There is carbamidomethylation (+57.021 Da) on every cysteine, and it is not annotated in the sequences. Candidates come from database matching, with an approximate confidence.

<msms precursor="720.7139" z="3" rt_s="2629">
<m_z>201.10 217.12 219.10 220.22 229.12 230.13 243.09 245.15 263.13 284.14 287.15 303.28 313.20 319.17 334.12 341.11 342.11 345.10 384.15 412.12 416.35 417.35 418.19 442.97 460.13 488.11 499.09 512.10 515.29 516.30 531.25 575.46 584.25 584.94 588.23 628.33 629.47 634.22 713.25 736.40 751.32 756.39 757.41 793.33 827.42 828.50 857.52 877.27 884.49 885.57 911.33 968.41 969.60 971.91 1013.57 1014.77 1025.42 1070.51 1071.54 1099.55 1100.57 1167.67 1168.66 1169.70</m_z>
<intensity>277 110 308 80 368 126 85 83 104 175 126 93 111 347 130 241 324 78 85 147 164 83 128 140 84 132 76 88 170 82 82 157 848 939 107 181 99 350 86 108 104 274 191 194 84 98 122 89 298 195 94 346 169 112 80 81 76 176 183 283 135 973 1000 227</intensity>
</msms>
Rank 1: AFDNGANGFVPGEGAGALVLKR
How sure: 99%
Calculated mass: 2159.1124 Da
Mass error: +3.5 ppm
Intensity explained: 41%
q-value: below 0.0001
Protein's organism: Bacillus subtilis
Measured neutral mass: 2159.120 Da
Peak annotations:
| m/z | ion |
|---|---|
| 303.28 | y2 +KR |
| 416.35 | y3 +L |
| 515.29 | y4 +V |
| 628.33 | y5 +L |
| 756.39 | y7 +GA |
| 827.42 | y8 +A |
| 884.49 | y9 +G |
| 1013.57 | y10 +E |
| 1070.51 | y11 +G |
| 1167.67 | y12 +P |
| 584.25 | y12(2+) |
| 634.22 | y13(2+) +V |
| 736.40 | y15(2+) +GF |
| 793.33 | y16(2+) +N |
| 828.50 | y17(2+) +A |
| 971.91 | y20(2+) +DNG |
| 219.10 | b2 +AF |
| 334.12 | b3 +D |
| 201.10 | b2-18 |
| 488.11 | b5-17 |
| 877.27 | b9-17 |
| 885.57 | y9 isotope |

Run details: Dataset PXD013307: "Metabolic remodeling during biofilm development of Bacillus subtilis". Source organism: Bacillus subtilis subsp. subtilis NCIB 3610 = ATCC 6051 = DSM 10. Sample details: strain: NCIB 3610; material: pellicle biofilm cells; time: 28 h. Proteins were cut into peptides with trypsin. Precursor fragmentation: HCD. The fragment scans are low resolution (about ±0.5 m/z).